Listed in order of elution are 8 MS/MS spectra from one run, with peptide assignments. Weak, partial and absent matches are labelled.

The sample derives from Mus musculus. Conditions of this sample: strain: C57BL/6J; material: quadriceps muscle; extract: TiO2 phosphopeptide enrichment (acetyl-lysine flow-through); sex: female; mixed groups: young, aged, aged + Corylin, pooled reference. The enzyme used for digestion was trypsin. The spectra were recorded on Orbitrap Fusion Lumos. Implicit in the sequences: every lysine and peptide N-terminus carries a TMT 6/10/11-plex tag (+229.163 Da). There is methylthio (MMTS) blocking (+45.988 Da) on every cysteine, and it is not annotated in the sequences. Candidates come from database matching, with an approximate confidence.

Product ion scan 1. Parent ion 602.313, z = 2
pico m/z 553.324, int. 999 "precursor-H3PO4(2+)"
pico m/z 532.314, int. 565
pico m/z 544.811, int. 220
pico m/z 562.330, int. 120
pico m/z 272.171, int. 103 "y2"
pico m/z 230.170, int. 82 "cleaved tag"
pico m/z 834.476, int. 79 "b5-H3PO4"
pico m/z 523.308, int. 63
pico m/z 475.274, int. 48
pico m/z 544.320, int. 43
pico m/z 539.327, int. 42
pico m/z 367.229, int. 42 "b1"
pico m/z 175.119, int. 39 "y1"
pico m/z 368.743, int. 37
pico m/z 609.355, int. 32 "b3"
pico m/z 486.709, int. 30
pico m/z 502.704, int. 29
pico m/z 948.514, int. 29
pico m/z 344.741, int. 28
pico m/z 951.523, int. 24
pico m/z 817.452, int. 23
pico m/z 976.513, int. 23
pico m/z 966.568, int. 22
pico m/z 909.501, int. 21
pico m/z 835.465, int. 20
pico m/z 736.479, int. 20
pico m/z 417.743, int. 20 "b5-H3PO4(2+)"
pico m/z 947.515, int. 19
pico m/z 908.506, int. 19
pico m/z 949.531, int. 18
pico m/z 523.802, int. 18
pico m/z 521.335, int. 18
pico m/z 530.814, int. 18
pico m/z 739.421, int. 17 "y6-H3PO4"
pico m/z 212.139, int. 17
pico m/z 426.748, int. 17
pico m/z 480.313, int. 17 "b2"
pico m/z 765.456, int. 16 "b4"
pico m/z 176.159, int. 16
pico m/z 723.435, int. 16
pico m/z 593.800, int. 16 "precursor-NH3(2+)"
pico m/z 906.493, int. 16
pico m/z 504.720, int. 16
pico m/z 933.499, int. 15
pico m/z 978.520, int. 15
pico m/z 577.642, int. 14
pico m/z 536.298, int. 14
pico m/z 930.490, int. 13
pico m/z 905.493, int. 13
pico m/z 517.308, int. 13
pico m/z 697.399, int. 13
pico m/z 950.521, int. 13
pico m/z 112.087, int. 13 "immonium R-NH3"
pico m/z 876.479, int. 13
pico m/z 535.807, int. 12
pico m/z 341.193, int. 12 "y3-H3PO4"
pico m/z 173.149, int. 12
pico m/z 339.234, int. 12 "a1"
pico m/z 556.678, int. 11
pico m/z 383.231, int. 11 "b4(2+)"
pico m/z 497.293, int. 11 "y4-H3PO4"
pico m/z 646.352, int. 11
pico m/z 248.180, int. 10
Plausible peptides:
1) HLERS(ph)PR	99%

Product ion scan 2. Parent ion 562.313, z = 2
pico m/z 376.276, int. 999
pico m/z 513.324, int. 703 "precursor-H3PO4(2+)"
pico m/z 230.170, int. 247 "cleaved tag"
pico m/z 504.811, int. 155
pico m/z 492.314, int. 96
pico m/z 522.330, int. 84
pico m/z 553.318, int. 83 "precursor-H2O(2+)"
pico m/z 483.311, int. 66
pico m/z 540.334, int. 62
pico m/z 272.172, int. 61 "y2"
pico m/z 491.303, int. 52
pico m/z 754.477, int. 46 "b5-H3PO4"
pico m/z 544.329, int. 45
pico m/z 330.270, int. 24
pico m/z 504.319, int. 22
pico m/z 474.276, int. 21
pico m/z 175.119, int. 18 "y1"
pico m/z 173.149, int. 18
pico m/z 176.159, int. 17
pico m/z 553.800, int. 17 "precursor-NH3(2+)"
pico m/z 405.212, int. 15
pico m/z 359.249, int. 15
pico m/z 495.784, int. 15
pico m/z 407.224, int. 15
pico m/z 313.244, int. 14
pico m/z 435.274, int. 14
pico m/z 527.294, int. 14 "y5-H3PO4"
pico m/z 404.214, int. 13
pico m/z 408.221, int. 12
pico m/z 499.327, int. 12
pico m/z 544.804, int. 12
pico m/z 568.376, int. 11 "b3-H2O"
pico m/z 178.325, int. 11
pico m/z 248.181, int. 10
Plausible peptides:
1) IRSVS(ph)PR	75%
2) IRS(ph)VSPR	25%
Too few site-determining ions to place the modification firmly.

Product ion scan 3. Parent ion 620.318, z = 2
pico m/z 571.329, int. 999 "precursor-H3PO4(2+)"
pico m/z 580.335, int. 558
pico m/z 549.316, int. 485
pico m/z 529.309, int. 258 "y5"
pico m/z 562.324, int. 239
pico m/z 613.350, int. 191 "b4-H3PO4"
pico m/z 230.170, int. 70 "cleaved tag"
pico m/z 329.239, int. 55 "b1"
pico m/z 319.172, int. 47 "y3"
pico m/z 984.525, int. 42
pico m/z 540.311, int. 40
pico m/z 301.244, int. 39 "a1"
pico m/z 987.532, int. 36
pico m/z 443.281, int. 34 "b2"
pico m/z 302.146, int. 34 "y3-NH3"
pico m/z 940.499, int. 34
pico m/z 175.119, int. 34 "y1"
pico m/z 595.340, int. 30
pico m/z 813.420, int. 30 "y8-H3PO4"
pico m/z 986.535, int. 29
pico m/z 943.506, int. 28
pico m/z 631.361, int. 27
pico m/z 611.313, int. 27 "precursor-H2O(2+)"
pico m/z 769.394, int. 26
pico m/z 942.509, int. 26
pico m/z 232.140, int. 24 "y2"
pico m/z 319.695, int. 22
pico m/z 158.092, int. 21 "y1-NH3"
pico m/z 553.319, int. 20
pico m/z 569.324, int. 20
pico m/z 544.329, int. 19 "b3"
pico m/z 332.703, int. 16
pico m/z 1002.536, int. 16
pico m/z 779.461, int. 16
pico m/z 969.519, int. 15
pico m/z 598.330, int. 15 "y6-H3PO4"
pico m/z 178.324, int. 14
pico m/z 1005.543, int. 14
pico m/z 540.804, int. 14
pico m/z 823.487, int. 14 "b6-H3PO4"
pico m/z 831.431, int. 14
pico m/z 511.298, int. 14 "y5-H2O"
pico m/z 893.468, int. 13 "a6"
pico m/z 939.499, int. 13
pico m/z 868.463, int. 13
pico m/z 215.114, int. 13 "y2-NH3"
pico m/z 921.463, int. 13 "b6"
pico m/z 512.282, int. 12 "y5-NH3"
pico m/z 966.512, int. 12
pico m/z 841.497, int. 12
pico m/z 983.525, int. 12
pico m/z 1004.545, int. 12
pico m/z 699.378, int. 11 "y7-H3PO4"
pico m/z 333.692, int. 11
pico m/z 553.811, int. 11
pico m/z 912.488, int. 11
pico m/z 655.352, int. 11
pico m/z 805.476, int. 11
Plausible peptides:
1) VNTS(ph)PISGR	99%

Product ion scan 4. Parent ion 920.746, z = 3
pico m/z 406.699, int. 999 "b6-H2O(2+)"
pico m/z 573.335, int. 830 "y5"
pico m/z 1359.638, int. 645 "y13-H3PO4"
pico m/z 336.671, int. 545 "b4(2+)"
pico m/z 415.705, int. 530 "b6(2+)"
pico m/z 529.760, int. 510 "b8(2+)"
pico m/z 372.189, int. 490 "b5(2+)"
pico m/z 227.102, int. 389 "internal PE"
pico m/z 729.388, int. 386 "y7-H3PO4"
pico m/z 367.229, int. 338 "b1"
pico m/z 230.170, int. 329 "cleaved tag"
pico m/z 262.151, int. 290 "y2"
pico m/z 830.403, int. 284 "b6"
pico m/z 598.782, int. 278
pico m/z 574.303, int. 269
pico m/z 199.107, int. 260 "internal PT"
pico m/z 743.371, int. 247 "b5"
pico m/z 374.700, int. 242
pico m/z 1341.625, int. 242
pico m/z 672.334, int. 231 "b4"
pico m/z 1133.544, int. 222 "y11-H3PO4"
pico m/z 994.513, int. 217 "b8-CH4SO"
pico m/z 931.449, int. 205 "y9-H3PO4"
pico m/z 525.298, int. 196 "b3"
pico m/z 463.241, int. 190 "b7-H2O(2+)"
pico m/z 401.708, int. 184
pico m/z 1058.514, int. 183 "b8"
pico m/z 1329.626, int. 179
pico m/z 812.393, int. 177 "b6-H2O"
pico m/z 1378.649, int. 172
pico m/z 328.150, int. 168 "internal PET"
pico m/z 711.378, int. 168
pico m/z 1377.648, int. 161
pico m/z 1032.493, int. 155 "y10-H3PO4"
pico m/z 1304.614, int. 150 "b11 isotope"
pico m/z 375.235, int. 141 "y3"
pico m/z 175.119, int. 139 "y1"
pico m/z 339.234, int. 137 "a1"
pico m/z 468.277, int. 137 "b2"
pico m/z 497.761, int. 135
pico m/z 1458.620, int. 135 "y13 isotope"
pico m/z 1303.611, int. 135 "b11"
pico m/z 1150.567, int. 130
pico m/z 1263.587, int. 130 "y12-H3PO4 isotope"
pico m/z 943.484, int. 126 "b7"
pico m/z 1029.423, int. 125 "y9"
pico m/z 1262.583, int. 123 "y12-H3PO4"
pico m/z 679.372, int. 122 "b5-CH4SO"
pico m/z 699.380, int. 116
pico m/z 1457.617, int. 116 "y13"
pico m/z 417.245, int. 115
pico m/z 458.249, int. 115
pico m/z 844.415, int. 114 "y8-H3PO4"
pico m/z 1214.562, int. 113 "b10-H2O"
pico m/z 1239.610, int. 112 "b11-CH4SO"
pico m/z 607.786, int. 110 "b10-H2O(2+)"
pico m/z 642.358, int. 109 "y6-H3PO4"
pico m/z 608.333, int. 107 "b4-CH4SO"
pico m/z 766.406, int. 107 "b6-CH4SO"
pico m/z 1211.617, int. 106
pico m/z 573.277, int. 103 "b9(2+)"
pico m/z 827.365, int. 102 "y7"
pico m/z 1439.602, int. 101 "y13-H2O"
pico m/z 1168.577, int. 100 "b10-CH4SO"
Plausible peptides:
1) HTGM(ox)ASIDSSAPETTSDSS(ph)PTLSR	95%

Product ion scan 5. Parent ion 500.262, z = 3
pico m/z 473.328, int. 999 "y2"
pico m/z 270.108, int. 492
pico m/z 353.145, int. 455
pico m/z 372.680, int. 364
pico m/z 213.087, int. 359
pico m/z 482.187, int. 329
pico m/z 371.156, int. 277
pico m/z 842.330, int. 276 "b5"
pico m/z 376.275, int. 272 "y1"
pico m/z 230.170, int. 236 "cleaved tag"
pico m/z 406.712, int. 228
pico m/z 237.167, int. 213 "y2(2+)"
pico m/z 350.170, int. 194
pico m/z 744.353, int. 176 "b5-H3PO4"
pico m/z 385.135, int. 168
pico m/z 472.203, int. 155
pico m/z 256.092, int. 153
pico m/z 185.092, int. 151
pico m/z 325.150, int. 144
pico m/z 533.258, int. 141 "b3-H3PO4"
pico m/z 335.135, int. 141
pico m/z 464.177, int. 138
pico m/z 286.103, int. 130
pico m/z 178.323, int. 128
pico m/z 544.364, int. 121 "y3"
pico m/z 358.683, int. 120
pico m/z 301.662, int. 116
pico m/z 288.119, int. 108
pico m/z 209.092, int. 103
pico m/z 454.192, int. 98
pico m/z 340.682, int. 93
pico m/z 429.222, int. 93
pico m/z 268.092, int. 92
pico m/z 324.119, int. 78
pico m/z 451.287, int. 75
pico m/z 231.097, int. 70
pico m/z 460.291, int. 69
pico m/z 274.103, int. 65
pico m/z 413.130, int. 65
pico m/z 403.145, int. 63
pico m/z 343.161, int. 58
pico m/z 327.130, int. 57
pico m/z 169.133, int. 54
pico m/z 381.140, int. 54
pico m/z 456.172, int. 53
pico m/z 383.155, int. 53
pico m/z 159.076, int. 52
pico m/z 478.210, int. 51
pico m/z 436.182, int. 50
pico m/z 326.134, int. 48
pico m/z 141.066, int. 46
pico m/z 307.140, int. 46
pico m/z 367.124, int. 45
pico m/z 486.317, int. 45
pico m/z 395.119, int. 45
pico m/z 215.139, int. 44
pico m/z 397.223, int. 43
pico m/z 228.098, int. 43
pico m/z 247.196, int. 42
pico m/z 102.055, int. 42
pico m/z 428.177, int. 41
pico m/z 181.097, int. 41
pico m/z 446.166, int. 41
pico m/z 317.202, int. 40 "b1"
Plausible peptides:
1) SM(ox)S(ph)PNLAPK	95%

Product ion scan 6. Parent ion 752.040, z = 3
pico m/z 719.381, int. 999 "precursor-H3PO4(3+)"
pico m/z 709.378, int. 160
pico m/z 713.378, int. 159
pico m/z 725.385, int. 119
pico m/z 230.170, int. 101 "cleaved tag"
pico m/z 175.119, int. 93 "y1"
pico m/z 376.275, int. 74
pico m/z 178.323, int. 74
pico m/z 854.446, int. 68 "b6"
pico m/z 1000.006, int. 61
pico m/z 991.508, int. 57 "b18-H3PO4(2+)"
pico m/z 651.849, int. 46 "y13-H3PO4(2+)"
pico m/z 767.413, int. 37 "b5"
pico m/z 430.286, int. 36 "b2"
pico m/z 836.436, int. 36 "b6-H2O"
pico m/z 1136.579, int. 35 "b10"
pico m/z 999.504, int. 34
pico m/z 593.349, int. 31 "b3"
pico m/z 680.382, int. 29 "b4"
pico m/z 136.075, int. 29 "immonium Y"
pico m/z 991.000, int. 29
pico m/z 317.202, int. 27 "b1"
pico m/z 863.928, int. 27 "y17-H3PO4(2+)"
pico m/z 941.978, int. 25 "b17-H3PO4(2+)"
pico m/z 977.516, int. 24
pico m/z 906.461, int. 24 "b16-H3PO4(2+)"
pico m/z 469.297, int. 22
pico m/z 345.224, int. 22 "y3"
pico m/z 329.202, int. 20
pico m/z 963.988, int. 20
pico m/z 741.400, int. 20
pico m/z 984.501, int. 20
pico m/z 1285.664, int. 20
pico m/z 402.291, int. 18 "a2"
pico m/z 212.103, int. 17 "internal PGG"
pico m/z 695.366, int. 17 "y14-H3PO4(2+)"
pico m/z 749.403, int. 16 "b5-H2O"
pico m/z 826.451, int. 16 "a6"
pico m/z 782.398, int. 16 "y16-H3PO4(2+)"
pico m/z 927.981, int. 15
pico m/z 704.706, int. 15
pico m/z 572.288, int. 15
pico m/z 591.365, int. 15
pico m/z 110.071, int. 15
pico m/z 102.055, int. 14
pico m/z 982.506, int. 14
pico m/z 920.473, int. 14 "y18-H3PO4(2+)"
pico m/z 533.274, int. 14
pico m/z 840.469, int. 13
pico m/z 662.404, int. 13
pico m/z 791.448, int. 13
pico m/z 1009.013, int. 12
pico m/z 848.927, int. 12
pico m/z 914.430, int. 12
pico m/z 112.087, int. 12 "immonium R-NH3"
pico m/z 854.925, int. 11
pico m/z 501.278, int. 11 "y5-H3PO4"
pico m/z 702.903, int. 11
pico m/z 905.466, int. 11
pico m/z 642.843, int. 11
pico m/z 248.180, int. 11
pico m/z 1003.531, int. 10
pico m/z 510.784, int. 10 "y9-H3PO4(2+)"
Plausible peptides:
1) SLYSSSPGGAYVTRSS(ph)AVR	55%
2) SLYSSSPGGAYVTRS(ph)SAVR	35%
3) SLYSSSPGGAYVT(ph)RSSAVR	5%
Too few site-determining ions to place the modification firmly.

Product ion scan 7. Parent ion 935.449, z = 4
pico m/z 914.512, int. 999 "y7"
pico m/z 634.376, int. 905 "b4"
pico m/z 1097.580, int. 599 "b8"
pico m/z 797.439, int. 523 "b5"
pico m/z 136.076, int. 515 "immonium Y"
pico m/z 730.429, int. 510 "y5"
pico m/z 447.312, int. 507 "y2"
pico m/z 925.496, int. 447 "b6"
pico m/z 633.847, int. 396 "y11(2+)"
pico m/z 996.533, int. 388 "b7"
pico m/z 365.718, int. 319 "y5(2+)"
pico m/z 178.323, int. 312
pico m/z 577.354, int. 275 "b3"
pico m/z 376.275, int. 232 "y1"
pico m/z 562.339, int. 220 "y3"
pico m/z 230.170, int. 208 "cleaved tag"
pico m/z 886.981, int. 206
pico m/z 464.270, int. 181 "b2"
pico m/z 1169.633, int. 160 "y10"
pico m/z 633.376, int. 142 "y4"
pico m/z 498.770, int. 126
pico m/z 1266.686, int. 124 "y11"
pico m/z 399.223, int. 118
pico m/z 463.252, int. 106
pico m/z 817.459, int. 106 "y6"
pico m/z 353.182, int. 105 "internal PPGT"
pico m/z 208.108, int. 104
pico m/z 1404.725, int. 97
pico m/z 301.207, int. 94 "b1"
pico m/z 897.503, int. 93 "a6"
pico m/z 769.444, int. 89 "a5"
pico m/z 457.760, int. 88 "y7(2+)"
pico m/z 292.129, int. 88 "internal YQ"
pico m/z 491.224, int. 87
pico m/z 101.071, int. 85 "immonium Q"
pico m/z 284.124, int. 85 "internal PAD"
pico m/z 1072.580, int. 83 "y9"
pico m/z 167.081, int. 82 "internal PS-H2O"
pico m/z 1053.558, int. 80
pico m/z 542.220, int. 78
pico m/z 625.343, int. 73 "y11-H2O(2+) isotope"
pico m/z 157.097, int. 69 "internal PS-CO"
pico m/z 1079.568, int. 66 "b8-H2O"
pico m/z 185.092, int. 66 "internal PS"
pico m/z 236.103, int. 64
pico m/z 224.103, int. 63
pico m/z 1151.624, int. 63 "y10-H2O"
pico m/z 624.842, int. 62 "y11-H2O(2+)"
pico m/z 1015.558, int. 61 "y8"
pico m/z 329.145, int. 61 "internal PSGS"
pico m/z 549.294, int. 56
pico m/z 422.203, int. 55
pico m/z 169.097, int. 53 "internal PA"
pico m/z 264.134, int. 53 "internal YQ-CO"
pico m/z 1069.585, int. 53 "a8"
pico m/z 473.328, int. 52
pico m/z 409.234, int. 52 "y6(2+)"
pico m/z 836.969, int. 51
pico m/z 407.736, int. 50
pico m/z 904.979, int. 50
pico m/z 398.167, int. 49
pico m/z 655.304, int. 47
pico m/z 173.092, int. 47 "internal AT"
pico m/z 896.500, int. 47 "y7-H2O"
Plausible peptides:
1) AYLGYQATPSGSSGSLSTSSSSS(ph)PPGTPSPADAK	15%
2) AYLGYQATPS(ph)GSSGSLSTSSSSSPPGTPSPADAK	15%
3) AYLGYQATPSGS(ph)SGSLSTSSSSSPPGTPSPADAK	10%
4) AYLGYQATPSGSSGS(ph)LSTSSSSSPPGTPSPADAK	10%
Too few site-determining ions to place the modification firmly.

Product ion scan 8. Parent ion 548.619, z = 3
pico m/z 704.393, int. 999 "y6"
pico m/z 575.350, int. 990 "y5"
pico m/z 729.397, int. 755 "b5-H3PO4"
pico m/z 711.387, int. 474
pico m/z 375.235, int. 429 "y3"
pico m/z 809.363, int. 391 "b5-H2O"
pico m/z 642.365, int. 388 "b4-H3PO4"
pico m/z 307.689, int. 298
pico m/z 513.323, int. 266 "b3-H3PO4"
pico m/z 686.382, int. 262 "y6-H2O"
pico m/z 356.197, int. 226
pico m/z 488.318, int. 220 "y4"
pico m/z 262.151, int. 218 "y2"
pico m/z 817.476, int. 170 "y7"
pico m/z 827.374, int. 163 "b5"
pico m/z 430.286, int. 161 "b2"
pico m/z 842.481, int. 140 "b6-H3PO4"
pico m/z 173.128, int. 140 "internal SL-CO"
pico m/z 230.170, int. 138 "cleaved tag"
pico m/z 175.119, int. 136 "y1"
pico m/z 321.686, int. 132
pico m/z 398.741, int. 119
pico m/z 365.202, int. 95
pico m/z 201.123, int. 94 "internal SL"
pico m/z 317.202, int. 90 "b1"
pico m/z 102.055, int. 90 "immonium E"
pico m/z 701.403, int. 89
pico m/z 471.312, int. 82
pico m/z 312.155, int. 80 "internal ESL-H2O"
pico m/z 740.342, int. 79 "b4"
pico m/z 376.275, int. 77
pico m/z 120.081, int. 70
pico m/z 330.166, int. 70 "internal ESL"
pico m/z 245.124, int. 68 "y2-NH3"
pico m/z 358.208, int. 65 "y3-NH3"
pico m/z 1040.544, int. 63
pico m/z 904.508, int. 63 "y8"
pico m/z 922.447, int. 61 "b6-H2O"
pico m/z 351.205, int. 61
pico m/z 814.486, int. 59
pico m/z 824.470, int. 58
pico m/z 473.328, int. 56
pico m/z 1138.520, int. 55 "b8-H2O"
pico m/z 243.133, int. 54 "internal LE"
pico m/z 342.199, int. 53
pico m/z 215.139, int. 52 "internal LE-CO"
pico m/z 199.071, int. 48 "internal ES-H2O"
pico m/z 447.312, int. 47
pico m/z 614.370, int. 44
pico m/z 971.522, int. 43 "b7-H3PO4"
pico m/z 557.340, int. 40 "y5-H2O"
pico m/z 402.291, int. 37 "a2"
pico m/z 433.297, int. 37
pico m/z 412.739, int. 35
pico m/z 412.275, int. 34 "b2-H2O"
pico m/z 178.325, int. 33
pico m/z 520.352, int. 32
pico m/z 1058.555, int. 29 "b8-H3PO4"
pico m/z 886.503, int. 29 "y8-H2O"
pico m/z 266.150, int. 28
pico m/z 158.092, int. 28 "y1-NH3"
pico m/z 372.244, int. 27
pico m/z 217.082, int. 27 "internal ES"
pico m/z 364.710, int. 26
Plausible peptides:
1) SLT(ph)ESLESILSR	99%